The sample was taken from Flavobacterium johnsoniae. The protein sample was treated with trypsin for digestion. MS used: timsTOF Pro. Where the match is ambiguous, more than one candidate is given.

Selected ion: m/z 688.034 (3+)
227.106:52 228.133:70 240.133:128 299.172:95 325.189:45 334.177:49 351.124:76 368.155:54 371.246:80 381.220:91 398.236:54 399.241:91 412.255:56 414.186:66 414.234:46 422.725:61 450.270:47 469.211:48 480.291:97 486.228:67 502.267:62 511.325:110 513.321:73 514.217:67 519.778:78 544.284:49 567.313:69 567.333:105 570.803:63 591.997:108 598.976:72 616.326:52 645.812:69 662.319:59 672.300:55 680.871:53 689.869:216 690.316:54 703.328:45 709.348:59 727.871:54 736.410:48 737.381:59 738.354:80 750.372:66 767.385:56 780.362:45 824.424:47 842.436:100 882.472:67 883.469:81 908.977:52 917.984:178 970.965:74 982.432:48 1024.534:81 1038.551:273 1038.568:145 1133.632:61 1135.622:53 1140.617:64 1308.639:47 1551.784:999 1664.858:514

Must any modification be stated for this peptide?
No modification to report.

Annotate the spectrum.
381.220 (y3 +HPK); 480.291 (y4 +V); 567.333 (y5 +S); 842.436 (y8 +SST); 1038.551 (y10 +PV); 519.778 (y10++); 727.871 (y14++); 1551.784 (y15 +P); 1664.858 (y16 +L); 882.472 (y17++ +V); 917.984 (y18++ +A); 228.133 (b2 +NL); 299.172 (b3 +A); 398.236 (b4 +V); 511.325 (b5 +L); 1024.534 (b10); 737.381 (y7-H2O); 824.424 (y8-H2O); 662.319 (y13-NH3++); 767.385 (y15-H2O++); 908.977 (y18-H2O++); 325.189 (internal-LPN)

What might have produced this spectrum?
NLAVLPNSNTPVSSTSVHPK
P(correct): 0.99
Alternative assignments: none

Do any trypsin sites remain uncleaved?
No site was missed.

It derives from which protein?
T9SS type B sorting domain-containing protein (Fjoh_4934, A5FA40), residues 176 to 195.